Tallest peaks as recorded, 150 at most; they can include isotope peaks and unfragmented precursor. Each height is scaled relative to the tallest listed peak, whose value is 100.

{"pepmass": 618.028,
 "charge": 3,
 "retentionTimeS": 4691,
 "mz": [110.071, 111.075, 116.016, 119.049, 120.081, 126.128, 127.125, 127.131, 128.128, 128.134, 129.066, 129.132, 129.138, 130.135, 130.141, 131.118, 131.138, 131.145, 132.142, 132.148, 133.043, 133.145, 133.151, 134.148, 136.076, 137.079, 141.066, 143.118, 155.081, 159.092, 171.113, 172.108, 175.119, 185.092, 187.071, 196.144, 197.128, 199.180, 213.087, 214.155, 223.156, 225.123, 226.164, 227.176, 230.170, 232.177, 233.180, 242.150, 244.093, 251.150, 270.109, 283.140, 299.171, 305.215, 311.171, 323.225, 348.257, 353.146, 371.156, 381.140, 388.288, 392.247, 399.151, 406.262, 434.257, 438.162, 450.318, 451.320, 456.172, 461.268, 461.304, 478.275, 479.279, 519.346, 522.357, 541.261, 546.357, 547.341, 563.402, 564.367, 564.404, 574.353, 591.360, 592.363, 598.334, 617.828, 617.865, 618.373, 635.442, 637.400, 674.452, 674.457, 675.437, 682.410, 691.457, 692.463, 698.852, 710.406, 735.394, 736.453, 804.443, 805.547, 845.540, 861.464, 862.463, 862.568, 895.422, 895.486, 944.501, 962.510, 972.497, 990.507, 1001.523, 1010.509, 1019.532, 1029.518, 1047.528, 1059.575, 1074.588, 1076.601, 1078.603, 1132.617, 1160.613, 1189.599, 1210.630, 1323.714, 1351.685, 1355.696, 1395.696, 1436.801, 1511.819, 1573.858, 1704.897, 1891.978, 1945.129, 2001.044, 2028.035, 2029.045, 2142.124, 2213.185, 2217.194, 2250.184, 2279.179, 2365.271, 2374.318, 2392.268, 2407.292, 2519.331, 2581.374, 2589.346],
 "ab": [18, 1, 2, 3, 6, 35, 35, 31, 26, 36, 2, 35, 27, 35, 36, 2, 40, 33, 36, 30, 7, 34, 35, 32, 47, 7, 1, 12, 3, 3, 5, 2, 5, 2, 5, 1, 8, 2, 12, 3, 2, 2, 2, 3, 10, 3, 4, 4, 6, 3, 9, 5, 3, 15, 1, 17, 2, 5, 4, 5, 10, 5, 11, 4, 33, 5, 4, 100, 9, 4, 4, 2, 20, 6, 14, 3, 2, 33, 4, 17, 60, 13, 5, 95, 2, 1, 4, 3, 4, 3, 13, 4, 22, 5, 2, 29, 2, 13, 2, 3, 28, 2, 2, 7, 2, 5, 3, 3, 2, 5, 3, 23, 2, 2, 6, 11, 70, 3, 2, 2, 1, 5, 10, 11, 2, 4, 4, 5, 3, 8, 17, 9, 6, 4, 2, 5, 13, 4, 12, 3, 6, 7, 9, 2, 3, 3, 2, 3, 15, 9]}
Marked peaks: y1+ = 451.320; b3+ = 592.363; b8+ = 1047.528; y2+ = 564.404; reporter = 131.138; reporter = 130.141; reporter = 128.134; reporter = 132.142; reporter = 126.128; reporter = 130.135; reporter = 129.132; reporter = 133.151; reporter = 127.125; reporter = 133.145; reporter = 131.145; reporter = 134.148; reporter = 127.131; reporter = 132.148; y3+ = 692.463; b5+ = 804.443; reporter = 129.138; reporter = 128.128; b7+ = 990.507; y3-NH3+ = 675.437; b2+ = 479.279; a3+ = 564.367; whole tag = 305.215; b3-H2O+ = 574.353; y3-H2O+ = 674.452; int GL-CO = 143.118; int PN[Deamidated] = 213.087; int PN[Deamidated]GE = 399.151; b8-H2O+ = 1029.518; b9+ = 1160.613; int PN[Deamidated]G = 270.109; int PN[Deamidated]GEG = 456.172; b6+ = 861.464; a8+ = 1019.532; int GEG = 244.093; b1+ = 392.247; a7+ = 962.510; int GL = 171.113; a9+ = 1132.617; int GE = 187.071; y5+ = 862.568; int LQ = 242.150; b2-H2O+ = 461.268; b7-H2O+ = 972.497; int LQ-CO = 214.155; int GLQ = 299.171; int PN[Deamidated]-CO = 185.092; y5-NH3+ = 845.540; b6+ iso1 = 862.463; y4+ = 805.547; y1++ = 226.164
Hits: {"[TMTpro]-SSLPN[Deamidated]GEGLQLK[TMTpro]": 0.98}
Mods: a TMTpro tag on the N-terminus, deamidation on N5 and a TMTpro tag on K12
Elemental formula: C69[13C]14H140N16[15N]4O26
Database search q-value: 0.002
From protein: Protein phosphatase 1H (Ppm1h, Q5M821)
Location: 122-133
Taxon: Rattus norvegicus
Precursor neutral mass: 1851.062 Da
Order not fixed by the main ion series: P4-N5

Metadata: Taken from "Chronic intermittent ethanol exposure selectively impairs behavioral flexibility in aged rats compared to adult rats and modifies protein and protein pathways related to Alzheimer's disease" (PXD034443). Sample from Rattus norvegicus. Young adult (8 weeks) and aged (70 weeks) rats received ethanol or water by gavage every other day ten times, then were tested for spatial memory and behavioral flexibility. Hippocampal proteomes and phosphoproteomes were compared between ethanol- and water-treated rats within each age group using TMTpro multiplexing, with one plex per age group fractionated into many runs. Sample details: material: hippocampus; time: young adult (8 weeks old at start); tmt mix: ethanol gavage and water gavage rats; fraction: 1. Peptides were generated by digestion with trypsin. Acquired on Q Exactive HF.